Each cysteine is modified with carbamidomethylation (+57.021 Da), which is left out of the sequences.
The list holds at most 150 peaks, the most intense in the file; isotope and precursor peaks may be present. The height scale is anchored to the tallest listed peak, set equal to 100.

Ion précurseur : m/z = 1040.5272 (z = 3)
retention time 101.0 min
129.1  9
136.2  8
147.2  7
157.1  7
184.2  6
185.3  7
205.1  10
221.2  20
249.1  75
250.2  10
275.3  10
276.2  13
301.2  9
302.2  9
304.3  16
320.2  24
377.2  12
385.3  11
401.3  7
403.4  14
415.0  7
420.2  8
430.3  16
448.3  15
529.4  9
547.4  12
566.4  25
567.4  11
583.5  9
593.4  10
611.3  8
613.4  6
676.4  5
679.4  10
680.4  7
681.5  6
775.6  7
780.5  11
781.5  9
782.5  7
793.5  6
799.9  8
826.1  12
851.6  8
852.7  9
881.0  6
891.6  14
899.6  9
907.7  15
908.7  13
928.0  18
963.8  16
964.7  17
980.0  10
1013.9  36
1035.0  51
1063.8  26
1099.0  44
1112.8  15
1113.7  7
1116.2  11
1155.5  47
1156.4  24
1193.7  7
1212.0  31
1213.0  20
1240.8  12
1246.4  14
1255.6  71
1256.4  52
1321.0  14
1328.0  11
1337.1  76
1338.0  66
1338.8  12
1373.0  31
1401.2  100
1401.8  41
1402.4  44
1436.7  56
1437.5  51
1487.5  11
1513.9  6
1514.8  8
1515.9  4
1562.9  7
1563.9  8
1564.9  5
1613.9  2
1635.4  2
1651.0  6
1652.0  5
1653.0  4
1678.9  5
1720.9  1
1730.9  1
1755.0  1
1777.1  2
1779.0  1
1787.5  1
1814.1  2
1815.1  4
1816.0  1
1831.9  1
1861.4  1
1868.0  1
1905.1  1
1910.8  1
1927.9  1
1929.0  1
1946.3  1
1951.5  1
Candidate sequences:
1) M[Oxidation]TAGAYSLLAVVLYHTGDFNQATIYQQK (confidence 99%)
Modified residues: oxidation on M1 | Chemical formula: C141H215N35O43S | Intensity explained: 54% | Cleavages seen: 22 of 27
Ion assignments: 129.1 (y1-H2O), 136.2 (Imm-Y), 147.2 (y1), 221.2 (a2), 249.1 (b2), 275.3 (y2), 302.2 (b3-H2O), 320.2 (b3), 377.2 (b4), 385.3 (y3-H2O), 403.4 (y3), 420.2 (a5), 430.3 (b5-H2O), 448.3 (b5), 547.4 (y9 2+), 566.4 (y4), 567.4 (y4 isotope), 593.4 (b6-H2O), 611.3 (b6), 676.4 (y17 3+), 679.4 (y5), 780.5 (y6), 793.5 (b8-H2O), 826.1 (y14 2+), 851.6 (y7), 891.6 (y23 3+), 907.7 (y15 2+), 963.8 (y16 2+), 1013.9 (y17 2+ or b19 2+), 1099.0 (y19 2+), 1155.5 (y20 2+), 1193.7 (b12), 1212.0 (y21 2+), 1240.8 (y10), 1246.4 (y22-H2O 2+), 1255.6 (y22 2+), 1337.1 (y23 2+), 1401.2 (y25 2+), 1436.7 (y26 2+), 1487.5 (b27 2+), 1513.9 (y13), 1651.0 (y14), 1652.0 (y14 isotope), 1814.1 (y15)

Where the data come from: The sample derives from Arabidopsis thaliana. The sample: material: seedlings; time: 10 days old. The enzyme used for digestion was trypsin. Data were collected on Orbitrap Fusion. Fragment tolerance: 0.5 m/z.